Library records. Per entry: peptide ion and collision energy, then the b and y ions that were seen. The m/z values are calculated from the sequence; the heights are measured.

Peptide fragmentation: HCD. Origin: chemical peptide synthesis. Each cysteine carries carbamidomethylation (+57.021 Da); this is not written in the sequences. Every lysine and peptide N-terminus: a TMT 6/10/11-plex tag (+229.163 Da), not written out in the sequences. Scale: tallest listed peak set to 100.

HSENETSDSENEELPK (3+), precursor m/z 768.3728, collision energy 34
	473.328   100 y2
	586.413   13 y3
	794.832   12 b12(2+)
	376.276   10 y1
	565.252   10 b8(2+)
	715.455   9 y4
	237.168   8 y2(2+)
	673.289   6 b10(2+)
	730.310   6 b11(2+)
	826.389   6 b5
	413.698   5 b5(2+)
	608.768   5 b9(2+)
	859.353   5 b13(2+)
	927.437   5 b6
	1129.496   5 b8
	367.229   4 b1
	464.222   4 b6(2+)
	583.304   4 b3
	697.347   3 b4
	844.498   3 y5
	958.541   3 y6
	1345.571   3 b10
	349.177   2 b4(2+)
	454.261   2 b2
	1014.469   2 b7
	507.738   1 b7(2+)
	1216.528   1 b9

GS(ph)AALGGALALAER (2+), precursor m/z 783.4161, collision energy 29
	743.441   100 y7
	175.119   8 y1
	857.484   8 y9
	1112.642   8 y12
	454.190   6 b2
	709.348   5 b5
	596.264   4 b4
	970.568   4 y10
	287.192   3 b1
	1041.605   3 y11
	375.199   2 y3
	559.320   2 y5
	800.462   2 y8
	894.428   2 b8
	1078.550   2 b10
	304.162   1 y2
	488.283   1 y4
	525.227   1 b3
	672.404   1 y6
	766.370   1 b6
	1007.512   1 b9
	1391.713   1 b13

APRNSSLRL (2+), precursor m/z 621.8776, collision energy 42
	301.207   100 b1
	556.330   94 b8(2+)
	955.552   47 b7
	478.280   24 b7(2+)
	288.203   21 y2
	689.394   20 y6
	471.778   19 y8(2+)
	421.738   16 b6(2+)
	554.361   16 b3
	575.351   13 y5
	842.468   13 b6
	942.548   11 y8
	401.287   9 y3

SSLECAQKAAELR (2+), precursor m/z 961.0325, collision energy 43
	288.203   100 y2
	175.119   90 y1
	404.234   69 b2
	317.202   64 b1
	646.361   52 b4
	517.318   36 b3
	806.392   28 b5
	1005.487   23 b7
	717.395   22 b9(2+)
	877.429   22 b6
	559.320   19 y5
	681.876   18 b8(2+)
	488.283   16 y4
	1275.704   16 y9
	817.435   14 b11(2+)
	752.913   12 b10(2+)
	1115.673   10 y8
	417.246   9 y3
	916.578   8 y6
	1404.747   7 y10
	638.356   6 y9(2+)
	1604.863   6 y12
	1044.636   5 y7
	1362.745   5 b8
	1746.946   5 b12
	873.977   4 b12(2+)
	702.877   3 y10(2+)
	1433.782   3 b9

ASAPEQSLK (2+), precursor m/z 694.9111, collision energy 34
	930.546   100 y6
	459.276   84 b3
	376.276   54 y1
	388.239   46 b2
	301.207   42 b1
	1088.615   36 y8
	685.372   24 b5
	1001.583   21 y7
	704.450   20 y4
	576.392   18 y3
	813.430   17 b6
	900.462   15 b7
	489.360   14 y2
	1013.547   14 b8
	465.777   7 y6(2+)
	833.493   6 y5

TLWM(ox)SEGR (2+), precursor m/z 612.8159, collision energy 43
	232.140   100 y2
	444.302   93 b2
	331.218   87 b1
	175.119   45 y1
	630.381   41 b3
	361.183   25 y3
	448.215   21 y4
	777.417   2 b4

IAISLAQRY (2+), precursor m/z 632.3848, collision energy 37
	921.515   100 y8
	614.407   67 b4
	798.529   52 b6
	727.492   51 b5
	343.254   46 b1
	414.291   43 b2
	527.375   33 b3
	737.394   33 y6
	850.478   31 y7
	541.848   24 b8(2+)
	926.587   20 b7
	537.278   8 y4
	650.362   7 y5
	182.081   6 y1
	338.182   6 y2
	466.241   5 y3

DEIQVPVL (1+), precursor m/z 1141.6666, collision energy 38
	715.382   100 b4
	474.240   58 b2
	587.324   49 b3
	345.197   19 b1
	814.451   14 b5
	328.223   3 y3